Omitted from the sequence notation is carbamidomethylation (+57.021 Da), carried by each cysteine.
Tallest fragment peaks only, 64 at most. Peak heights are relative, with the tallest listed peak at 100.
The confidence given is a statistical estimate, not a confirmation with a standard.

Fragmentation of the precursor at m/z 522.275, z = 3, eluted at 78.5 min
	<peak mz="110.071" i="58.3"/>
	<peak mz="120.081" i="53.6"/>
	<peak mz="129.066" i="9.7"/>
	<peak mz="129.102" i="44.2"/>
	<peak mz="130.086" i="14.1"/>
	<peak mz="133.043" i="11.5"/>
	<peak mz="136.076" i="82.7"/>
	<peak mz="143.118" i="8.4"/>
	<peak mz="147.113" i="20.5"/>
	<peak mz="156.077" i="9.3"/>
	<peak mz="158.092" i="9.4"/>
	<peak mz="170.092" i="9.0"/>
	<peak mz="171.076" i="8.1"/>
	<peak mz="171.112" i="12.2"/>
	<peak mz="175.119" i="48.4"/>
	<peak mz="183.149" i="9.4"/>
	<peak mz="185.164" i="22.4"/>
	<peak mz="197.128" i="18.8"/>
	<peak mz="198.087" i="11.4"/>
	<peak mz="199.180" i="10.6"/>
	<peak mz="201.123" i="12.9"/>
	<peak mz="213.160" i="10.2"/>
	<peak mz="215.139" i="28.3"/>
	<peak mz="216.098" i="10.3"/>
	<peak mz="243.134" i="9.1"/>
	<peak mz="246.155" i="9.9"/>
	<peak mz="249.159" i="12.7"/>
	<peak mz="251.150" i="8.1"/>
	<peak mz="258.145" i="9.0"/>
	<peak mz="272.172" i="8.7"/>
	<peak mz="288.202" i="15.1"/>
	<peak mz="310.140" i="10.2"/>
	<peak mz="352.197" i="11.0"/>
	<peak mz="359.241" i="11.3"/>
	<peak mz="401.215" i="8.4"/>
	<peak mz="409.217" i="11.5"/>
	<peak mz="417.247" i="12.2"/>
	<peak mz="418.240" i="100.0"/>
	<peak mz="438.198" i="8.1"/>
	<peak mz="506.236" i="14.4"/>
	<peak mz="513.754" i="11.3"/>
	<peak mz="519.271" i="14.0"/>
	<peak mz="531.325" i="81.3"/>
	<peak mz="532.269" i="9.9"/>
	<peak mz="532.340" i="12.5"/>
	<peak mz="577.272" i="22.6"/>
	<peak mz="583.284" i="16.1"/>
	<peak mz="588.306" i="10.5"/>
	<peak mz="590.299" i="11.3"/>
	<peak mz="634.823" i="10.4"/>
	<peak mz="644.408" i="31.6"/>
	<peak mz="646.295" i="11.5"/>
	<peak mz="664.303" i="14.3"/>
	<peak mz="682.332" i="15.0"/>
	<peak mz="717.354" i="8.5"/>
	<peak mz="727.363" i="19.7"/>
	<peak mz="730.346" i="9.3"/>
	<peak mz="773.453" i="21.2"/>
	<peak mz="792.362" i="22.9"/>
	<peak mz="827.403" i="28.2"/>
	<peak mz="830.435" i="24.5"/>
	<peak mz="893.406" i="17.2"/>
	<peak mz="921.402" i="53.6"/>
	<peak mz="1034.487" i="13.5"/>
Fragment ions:
175.119,y1 +R
418.240,y4 +GSV
531.325,y5 +L
644.408,y6 +L
773.453,y7 +E
506.236,b4
577.272,b5 +A
664.303,b6 +S
792.362,b7 +Q
921.402,b8 +E
1034.487,b9 +L
158.092,y1-NH3
401.215,y4-NH3
646.295,b6-H2O
893.406,a8
143.118,internal LG-CO
171.112,internal LG
198.087,internal SQ-H2O
215.139,internal EL-CO
216.098,internal SQ
243.134,internal EL
258.145,internal LGS
136.076,imm Y
Proposed sequence: GRYEASQELLGSVR - near certain
Modified residues: none
Chemical formula: C66H109N21O23
Cleavages seen: 8 of 13

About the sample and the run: Organism: Mus musculus. Conditions of this sample: material: whole brain lysate immunoprecipitate; treatment: control IgG IP; extract: gel plug in-gel tryptic digest. The digesting enzyme was trypsin. Measured on Q Exactive Plus (HCD).